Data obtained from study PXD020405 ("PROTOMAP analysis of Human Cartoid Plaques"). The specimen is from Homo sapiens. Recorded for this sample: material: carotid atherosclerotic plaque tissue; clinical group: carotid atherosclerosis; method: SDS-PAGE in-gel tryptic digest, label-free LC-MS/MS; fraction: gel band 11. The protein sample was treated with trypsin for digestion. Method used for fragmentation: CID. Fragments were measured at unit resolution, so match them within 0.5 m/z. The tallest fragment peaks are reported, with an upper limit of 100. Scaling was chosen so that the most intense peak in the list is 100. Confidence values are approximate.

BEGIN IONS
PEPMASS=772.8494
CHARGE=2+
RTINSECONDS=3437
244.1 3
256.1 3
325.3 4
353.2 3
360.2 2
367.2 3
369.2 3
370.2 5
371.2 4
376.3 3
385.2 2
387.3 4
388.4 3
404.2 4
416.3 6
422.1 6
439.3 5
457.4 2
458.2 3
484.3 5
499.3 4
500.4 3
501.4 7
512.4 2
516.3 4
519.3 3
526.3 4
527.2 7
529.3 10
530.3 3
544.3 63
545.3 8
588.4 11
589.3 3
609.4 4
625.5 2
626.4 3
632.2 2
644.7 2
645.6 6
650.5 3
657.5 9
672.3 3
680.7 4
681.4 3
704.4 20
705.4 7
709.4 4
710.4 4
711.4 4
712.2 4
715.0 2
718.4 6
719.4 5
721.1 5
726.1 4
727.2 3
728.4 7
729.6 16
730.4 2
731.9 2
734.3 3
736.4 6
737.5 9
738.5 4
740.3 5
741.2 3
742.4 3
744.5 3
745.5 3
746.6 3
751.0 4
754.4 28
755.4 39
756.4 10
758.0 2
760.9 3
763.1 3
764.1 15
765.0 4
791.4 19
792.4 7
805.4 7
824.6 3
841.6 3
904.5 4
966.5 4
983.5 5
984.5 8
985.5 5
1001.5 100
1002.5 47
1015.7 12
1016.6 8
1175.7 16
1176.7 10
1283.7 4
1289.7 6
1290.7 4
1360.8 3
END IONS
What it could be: {"SPANC(+71.04)PLSC(+57.02)PANSR": "highly likely, 90%"}
Molecular formula: C61H101N21O22S2 | Theoretical neutral mass: 1543.6871 Da | Explained intensity: 53% | Observed mass: 1543.684 Da | Order not fixed by the main ion series: P2-A3, C9-A11, S13-R14
Explained peaks: 256.1 = b3+; 353.2 = b4-NH3+; 370.2 = b4+; 376.3 = y3+; 516.3 = a5+; 544.3 = b5+ or y5+; 588.4 = y10++; 704.4 = y6+; 705.4 = y6+ 13C; 729.6 = y13++; 736.4 = b7-H2O+; 737.5 = b7-NH3+; 738.5 = b7-NH3+ 13C; 754.4 = b7+; 764.1 = parent-H2O++; 791.4 = y7+; 792.4 = y7+ 13C; 841.6 = b8+; 904.5 = y8+; 1001.5 = y9+; 1002.5 = y9+ 13C; 1175.7 = y10+; 1176.7 = y10+ 13C; 1283.7 = b12+